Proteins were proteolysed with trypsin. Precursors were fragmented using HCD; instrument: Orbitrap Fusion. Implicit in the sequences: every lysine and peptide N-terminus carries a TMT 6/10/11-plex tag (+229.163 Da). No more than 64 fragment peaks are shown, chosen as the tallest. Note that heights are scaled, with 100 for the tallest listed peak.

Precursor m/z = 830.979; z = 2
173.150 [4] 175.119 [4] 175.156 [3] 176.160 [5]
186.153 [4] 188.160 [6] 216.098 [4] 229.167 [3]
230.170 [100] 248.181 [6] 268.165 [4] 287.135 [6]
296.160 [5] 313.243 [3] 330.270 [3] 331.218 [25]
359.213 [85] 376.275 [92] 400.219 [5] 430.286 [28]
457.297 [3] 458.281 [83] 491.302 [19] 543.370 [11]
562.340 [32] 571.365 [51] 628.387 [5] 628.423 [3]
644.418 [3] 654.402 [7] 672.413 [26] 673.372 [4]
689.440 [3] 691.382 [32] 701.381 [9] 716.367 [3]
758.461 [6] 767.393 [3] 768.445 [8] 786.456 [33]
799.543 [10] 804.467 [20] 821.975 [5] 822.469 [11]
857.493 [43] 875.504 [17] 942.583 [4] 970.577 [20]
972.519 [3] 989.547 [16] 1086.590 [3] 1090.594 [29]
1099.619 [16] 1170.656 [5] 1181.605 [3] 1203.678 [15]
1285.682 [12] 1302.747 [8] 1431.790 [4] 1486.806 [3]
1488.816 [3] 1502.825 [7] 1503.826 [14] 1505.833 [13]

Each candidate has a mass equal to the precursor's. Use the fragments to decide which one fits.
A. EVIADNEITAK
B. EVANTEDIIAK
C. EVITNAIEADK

C - EVITNAIEADK.

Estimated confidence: very high
Annotation: y1 (376.275) | y2 (491.302) | y3 (562.340) | y4 (691.382) | y5 (804.467) | y6 (875.504) | y7 (989.547) | y8 (1090.594) | y9 (1203.678) | y10 (1302.747) | b1 (359.213) | b2 (458.281) | b3 (571.365) | b4 (672.413) | b5 (786.456) | b6 (857.493) | b7 (970.577) | b8 (1099.619) | b9 (1170.656) | b10 (1285.682) | y4-H2O (673.372) | y7-NH3 (972.519) | b4-H2O (654.402) | b5-H2O (768.445) | a1 (331.218) | a2 (430.286) | a3 (543.370) | a4 (644.418) | a5 (758.461) | a7 (942.583) | precursor-H2O++ (821.975) | precursor-NH3++ (822.469) | TN internal (216.098) | TNA internal (287.135) | ITNA internal (400.219) | whole tag (230.170)